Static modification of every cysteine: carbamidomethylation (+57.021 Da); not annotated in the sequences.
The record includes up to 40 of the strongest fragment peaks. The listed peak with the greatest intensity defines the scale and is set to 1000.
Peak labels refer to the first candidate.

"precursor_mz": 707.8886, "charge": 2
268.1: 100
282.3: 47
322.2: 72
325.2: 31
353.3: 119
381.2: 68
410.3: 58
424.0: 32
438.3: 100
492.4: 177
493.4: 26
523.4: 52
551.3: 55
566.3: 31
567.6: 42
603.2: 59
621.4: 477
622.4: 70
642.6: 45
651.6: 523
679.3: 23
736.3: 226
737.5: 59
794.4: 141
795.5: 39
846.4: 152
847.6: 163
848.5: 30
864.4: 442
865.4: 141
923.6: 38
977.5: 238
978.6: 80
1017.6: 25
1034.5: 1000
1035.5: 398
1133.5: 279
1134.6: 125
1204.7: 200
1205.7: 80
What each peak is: b3 (282.3); y2 (322.2); a4 (353.3); b4 (381.2); a5 (410.3); b5 (438.3); y4 (492.4); y4 13C (493.4); a6 (523.4); b6 (551.3); y10²⁺ (567.6); y5 (621.4); y5 13C (622.4); y12²⁺ (651.6); b7 (679.3); y6 (736.3); y6 13C (737.5); b8 (794.4); b8 13C (795.5); y7-H2O (846.4); y7 (864.4); y7 13C (865.4); b9 (923.6); y8 (977.5); y8 13C (978.6); y9-NH3 (1017.6); y9 (1034.5); y9 13C (1035.5); y10 (1133.5); y10 13C (1134.6); y11 (1204.7); y11 13C (1205.7)
Top hit: LPAVGIQDEGIFR (99%)
PTMs: none
Calculated monoisotopic mass: 1413.7616 Da
Intensity explained: 92%
Bonds covered: 10 of 12
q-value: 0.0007
Protein match: Advanced glycosylation end product-specific receptor (AGER, Q15109)
Measured neutral mass: 1413.763 Da

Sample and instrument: Sample species: Homo sapiens. Recorded for this sample: material: plasma; extract: pull-down eluate, SDS-PAGE gel band, trypsin and chymotrypsin in-gel digest; fraction: gel spot 5. Digestion protease: trypsin. Instrument: LTQ Orbitrap, CID. Fragments were measured at unit resolution, so match them within 0.5 m/z.